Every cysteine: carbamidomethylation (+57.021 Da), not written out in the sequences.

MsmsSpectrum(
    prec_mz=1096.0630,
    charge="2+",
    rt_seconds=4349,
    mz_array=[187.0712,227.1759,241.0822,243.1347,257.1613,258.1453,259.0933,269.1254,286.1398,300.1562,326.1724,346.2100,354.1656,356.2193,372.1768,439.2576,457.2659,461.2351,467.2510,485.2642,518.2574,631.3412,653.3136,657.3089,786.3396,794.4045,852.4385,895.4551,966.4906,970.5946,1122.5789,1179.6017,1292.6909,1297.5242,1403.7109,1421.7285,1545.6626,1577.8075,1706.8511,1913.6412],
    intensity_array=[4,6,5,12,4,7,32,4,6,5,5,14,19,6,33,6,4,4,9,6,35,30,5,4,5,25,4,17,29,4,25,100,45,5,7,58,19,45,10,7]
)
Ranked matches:
1) EELLEGVEIGGVATYLGDAQK	99%
Chemical formula: C96H155N23O35 | Calculated mass: 2190.1056 Da | Explained intensity: 91% | Bond coverage: 15 of 20 | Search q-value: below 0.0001 | Source protein: Pyridine nucleotide-disulfide oxidoreductase (FUT82_17000, A0A0B7GSM5)
Matched peaks: 1179.6017 (y12), 1421.7285 (y14), 1292.6909 (y13), 1577.8075 (y16), 518.2574 (y5), 372.1768 (b3), 259.0933 (b2), 631.3412 (y6), 966.4906 (y9), 1122.5789 (y11), 794.4045 (y7), 354.1656 (b3-H2O), 895.4551 (y8), 346.2100 (y3), 243.1347 (int. EL), 1706.8511 (y17), 467.2510 (b4-H2O), 258.1453 (y2-NH3), 1403.7109 (y14-H2O), 356.2193 (int. ELL), 286.1398 (int. EGV), 485.2642 (b4), 227.1759 (int. LL), 300.1562 (int. LEG), 653.3136 (b6-H2O), 241.0822 (b2-H2O), 457.2659 (a4), 187.0712 (int. EG), 257.1613 (y2-H2O), 461.2351 (y4)

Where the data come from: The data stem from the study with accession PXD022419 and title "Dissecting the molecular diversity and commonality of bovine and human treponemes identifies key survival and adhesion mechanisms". The sample: organism: Treponema phagedenis; material: cell pellet. Enzyme used for proteolysis: trypsin. The spectra were recorded on Q Exactive.